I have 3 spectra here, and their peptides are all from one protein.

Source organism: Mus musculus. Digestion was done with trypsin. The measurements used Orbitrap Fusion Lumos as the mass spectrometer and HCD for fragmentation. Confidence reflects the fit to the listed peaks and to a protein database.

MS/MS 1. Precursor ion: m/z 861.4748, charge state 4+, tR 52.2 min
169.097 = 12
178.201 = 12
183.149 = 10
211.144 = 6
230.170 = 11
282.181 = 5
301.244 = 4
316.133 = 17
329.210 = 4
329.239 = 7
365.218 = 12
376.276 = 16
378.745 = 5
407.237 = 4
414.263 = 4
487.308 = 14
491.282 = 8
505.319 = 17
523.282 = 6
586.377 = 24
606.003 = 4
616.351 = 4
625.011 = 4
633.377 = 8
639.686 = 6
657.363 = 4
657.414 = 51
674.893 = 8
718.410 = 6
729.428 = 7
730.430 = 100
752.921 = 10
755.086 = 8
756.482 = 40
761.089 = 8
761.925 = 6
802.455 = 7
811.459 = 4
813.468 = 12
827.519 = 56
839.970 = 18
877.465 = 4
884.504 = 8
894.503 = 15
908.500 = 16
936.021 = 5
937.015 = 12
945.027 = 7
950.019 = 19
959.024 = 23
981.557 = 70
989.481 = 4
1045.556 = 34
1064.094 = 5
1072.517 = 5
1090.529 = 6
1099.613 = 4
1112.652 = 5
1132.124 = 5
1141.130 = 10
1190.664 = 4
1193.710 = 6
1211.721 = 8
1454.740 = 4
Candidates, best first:
1. [TMT6plex]-VSAVAVAPTSVHSSVGHTPIATVPAM[Oxidation]PQEK[TMT6plex] (very high, 99%)
Marked peaks: 169.097 = int(AP), 183.149 = int(PI-28), 211.144 = int(PI), 230.170 = tag ion, 282.181 = int(PIA), 301.244 = a(1), 316.133 = int(PAM[Oxidation]), 329.239 = b(1), 376.276 = y(1), 487.308 = b(3), 491.282 = y(7)-64^2, 505.319 = y(2), 523.282 = y(7)^2, 586.377 = b(4), 606.003 = b(17)^3, 616.351 = y(3)-17, 633.377 = y(3), 639.686 = b(18)^3, 657.414 = b(5), 674.893 = b(12)^2, 718.410 = b(13)^2, 730.430 = y(4), 752.921 = b(14)-18^2, 756.482 = b(6), 761.925 = b(14)^2, 802.455 = b(15)-18^2, 811.459 = b(15)^2, 813.468 = y(5)-64, 827.519 = b(7), 839.970 = b(16)^2, 877.465 = y(5), 884.504 = y(6)-64, 908.500 = b(17)^2, 950.019 = b(18)-18^2, 959.024 = b(18)^2, 981.557 = y(7)-64, 1045.556 = y(7), 1064.094 = b(20)^2, 1099.613 = b(21)^2, 1112.652 = b(10), 1141.130 = b(22)-18^2, 1190.664 = b(23)-18^2, 1193.710 = b(11)-18, 1211.721 = b(11)

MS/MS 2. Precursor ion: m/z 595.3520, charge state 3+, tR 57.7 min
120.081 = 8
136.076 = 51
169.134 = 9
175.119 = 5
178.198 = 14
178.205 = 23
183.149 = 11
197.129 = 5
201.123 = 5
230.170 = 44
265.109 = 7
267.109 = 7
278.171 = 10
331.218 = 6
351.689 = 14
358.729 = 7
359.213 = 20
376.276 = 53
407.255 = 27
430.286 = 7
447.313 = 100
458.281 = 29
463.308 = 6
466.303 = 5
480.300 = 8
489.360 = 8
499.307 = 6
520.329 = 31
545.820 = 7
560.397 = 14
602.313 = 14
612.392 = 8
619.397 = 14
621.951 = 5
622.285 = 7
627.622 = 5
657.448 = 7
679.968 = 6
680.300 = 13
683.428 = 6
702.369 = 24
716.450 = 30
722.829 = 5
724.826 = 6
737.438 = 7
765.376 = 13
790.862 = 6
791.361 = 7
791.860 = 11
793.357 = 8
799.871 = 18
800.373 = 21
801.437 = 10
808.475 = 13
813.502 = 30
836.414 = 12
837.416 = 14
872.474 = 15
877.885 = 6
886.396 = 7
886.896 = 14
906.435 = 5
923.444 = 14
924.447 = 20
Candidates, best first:
1. [TMT6plex]-EVPM[Oxidation]VAVPPVGSK[TMT6plex] (very high, 99%)
Marked peaks: 230.170 = tag ion, 331.218 = a(1), 358.729 = y(5)^2, 359.213 = b(1), 376.276 = y(1), 407.255 = y(6)^2, 430.286 = a(2), 458.281 = b(2), 463.308 = y(2), 520.329 = y(3), 619.397 = y(4), 702.369 = b(4), 716.450 = y(5), 737.438 = b(5)-64, 801.437 = b(5), 808.475 = b(6)-64, 813.502 = y(6), 872.474 = b(6)
Probable second peptide in the scan: [TMT6plex]-EWGYASHNGPDHWHELYPIAK[TMT6plex], 5+, precursor 593.90. Ions: 447.313 = y(2), 560.397 = y(3), 602.313 = b(3), 657.448 = y(4), 765.376 = b(4), 836.414 = b(5), 923.444 = b(6)

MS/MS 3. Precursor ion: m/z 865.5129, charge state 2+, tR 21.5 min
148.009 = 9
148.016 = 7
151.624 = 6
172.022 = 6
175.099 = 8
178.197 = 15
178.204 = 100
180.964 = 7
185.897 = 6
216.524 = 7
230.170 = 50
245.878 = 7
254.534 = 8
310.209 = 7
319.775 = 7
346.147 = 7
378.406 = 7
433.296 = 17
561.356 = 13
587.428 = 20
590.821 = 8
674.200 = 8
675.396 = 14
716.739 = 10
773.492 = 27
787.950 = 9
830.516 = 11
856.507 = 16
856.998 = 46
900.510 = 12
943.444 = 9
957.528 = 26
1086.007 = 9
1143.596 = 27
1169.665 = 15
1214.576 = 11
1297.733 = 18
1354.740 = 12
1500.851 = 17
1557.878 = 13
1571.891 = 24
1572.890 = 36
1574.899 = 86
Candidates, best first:
1. [TMT6plex]-K[TMT6plex]GEGPQNQGK[TMT6plex] (very high, 99%)
Marked peaks: 230.170 = tag ion, 433.296 = y(2), 561.356 = y(3), 587.428 = b(1), 675.396 = y(4), 773.492 = b(3), 830.516 = b(4), 856.507 = parent-18^2, 856.998 = parent-17^2, 900.510 = y(6), 957.528 = y(7), 1143.596 = y(9), 1169.665 = b(7), 1297.733 = b(8), 1354.740 = b(9)

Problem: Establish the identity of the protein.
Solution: Ribosome-binding protein 1 (Rrbp1, Q99PL5).